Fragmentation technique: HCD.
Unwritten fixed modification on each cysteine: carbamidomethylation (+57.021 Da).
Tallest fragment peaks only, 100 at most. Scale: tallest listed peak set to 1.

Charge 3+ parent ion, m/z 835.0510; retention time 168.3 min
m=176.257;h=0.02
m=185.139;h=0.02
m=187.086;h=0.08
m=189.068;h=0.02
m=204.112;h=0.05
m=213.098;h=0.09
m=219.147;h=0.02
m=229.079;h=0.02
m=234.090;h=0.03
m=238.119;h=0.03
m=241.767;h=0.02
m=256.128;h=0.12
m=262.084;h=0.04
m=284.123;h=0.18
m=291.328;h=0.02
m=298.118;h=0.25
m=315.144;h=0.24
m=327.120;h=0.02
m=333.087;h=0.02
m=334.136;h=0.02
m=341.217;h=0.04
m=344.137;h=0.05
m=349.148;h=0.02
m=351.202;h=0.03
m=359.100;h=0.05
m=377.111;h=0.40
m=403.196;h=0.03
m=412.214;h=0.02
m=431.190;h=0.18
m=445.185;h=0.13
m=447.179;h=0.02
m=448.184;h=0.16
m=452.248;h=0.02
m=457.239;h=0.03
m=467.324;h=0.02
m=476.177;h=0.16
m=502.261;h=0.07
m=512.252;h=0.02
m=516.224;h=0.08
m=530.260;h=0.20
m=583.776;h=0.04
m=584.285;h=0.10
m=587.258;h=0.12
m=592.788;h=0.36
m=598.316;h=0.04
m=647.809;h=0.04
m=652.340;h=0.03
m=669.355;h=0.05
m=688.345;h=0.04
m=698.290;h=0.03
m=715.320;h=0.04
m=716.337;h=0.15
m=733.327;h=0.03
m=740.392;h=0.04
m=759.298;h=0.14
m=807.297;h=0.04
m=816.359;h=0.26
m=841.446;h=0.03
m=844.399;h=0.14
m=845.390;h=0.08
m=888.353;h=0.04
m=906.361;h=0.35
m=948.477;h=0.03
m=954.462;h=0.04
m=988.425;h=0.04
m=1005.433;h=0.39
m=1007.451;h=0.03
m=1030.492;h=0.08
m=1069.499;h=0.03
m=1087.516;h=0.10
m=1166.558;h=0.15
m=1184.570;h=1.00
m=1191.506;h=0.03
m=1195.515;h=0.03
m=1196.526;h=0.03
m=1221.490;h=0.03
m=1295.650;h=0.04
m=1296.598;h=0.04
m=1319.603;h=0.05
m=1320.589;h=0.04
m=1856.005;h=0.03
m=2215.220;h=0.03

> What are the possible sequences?
1. CTDVPGEFVWQPGTLTQAATMGH (prob. 0.99)

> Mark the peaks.
189.07 int. MG, 213.10 y2, 234.09 a2, 238.12 int. PGT-H2O, 256.13 int. PGT, 262.08 b2, 284.12 int. PGE, 315.14 int. WQ, 334.14 int. GEF, 344.14 y3, 359.10 b3-H2O, 377.11 b3, 431.19 int. PGEF, 445.19 y4, 448.18 a4, 476.18 b4, 516.22 y5, 530.26 int. PGEFV, 583.78 y12-H2O(2+), 587.26 y6, 592.79 y12(2+), 598.32 int. PGTLTQ, 647.81 y13-H2O(2+), 698.29 y7-NH3, 715.32 y7, 716.34 int. PGEFVW, 759.30 b7, 816.36 y8, 888.35 b8-H2O, 906.36 b8, 1005.43 b9, 1030.49 y10, 1069.50 y11-H2O, 1087.52 y11, 1166.56 y12-H2O, 1184.57 y12, 1191.51 b10

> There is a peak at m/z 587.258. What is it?
m/z 587.258 is identified as y6, representing the last 6 residues (AATMGH), charge 1+.

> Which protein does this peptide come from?
Midasin (MDN1, Q9NU22), residues 374 to 396.

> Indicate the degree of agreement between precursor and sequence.
Against the calculated m/z of 835.0509, the error is +0.2 ppm.